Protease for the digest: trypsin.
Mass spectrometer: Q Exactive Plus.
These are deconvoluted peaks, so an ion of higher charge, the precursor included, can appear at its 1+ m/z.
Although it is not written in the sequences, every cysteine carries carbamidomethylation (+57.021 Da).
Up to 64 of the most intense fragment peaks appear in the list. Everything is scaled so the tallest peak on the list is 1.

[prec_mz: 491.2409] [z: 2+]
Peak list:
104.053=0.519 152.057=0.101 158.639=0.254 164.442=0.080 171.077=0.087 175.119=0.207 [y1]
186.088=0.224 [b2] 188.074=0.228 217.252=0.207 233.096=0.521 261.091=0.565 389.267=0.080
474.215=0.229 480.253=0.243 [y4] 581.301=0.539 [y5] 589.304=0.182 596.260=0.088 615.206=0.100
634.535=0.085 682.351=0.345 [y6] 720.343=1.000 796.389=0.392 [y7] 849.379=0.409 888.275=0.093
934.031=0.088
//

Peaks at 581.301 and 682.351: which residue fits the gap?
The gap is 101.050, which matches threonine (T), residue mass 101.048.

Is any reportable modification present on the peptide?
Negative.

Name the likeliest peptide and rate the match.
1. ANNTTGFTR | 99%